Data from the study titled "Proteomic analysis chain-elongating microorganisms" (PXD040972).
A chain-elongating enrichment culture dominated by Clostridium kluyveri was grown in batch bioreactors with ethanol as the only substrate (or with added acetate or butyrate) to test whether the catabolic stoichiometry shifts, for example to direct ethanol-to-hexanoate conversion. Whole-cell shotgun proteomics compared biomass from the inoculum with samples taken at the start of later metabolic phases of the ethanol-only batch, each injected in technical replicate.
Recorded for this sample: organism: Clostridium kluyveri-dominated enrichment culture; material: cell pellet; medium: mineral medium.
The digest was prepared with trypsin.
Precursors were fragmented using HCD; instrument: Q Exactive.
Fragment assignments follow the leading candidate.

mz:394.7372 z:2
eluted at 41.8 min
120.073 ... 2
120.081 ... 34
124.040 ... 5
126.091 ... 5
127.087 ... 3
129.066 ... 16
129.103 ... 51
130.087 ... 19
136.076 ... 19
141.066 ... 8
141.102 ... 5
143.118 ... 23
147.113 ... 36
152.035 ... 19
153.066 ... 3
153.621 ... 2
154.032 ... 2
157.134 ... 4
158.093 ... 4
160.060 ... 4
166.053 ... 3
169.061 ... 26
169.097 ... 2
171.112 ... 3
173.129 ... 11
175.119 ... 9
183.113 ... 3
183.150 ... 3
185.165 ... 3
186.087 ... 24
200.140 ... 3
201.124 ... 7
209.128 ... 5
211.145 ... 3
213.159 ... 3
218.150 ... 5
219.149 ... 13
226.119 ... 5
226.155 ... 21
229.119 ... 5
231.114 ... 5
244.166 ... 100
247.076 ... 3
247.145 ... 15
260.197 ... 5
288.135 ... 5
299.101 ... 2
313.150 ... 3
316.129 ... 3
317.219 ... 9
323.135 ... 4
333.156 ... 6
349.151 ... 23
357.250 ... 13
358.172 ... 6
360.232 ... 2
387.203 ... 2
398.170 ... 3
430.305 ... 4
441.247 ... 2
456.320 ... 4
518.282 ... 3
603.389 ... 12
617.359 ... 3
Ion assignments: y1 = 147.11, y2 = 244.17, y3 = 357.25, y4 = 456.32, y5 = 603.39, b2 = 186.09, b3 = 333.16, y1-H2O = 129.10, y1-NH3 = 130.09, y2-H2O = 226.16, b2-NH3 = 169.06, b3-NH3 = 316.13, a2 = 158.09, int(IP-CO) = 183.15, int(VI-CO) = 185.17, int(IP) = 211.15, int(VI) = 213.16, int(FV-CO) = 219.15, int(FV) = 247.15, F immonium = 120.08
Matches:
- GQFVIPK	95%
Precursor mass error: +0.8 ppm
Backbone bonds with an ion: 5 of 6
Measured neutral mass: 787.460 Da
Order not fixed by the main ion series: G1-Q2